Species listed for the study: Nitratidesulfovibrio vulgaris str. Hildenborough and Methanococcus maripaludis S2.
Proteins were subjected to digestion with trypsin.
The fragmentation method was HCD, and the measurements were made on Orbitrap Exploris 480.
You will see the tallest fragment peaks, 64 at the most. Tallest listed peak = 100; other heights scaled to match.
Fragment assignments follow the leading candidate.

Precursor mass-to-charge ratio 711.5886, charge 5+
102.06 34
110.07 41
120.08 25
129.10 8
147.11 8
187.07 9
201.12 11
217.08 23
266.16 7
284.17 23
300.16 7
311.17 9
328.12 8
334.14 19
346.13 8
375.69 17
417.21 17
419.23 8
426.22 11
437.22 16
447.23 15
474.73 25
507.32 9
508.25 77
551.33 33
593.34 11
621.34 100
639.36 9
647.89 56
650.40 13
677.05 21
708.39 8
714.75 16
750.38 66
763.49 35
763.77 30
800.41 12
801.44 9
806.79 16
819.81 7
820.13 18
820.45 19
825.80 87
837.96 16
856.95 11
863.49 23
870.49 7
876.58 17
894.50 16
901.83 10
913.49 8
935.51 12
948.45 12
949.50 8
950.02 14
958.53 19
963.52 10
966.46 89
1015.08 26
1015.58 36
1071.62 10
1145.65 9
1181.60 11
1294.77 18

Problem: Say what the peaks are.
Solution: y1 = 147.11, y2 = 284.17, y5 = 551.33, y6 = 650.40, y7 = 763.49, y8 = 876.58, y9²⁺ = 507.32, y12 = 1294.77, y12²⁺ = 647.89, y15²⁺ = 837.96, y16²⁺ = 894.50, y17²⁺ = 958.53, y17³⁺ = 639.36, y18²⁺ = 1015.08, y18³⁺ = 677.05, y19²⁺ = 1071.62, y19³⁺ = 714.75, y20³⁺ = 763.77, y21³⁺ = 806.79, y22³⁺ = 825.80, y23³⁺ = 863.49, y24³⁺ = 901.83, y25³⁺ = 935.51, b4 = 437.22, b5 = 508.25, b6 = 621.34, b6²⁺ = 311.17, b7 = 750.38, b7²⁺ = 375.69, b8²⁺ = 426.22, b9 = 966.46, y1-H2O = 129.10, y2-H2O = 266.16, y17-NH3²⁺ = 950.02, b8-H2O²⁺ = 417.21, b9-H2O = 948.45, b9-H2O²⁺ = 474.73, a6 = 593.34, int. GE = 187.07, int. TD = 217.08, int. GIE = 300.16, int. ETD-H2O = 328.12, int. GEF = 334.14, int. ETD = 346.13, int. LGEF = 447.23, immonium E = 102.06, immonium H = 110.07, immonium F = 120.08, y18²⁺+i = 1015.58

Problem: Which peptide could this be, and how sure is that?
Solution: HGIEALETDLGEFIIQLNHEPPSHIIVPAVHK (confidence 0.99)

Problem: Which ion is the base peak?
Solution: For m/z 621.34, the assignment is b6: the first 6 residues (HGIEAL), charge 1+.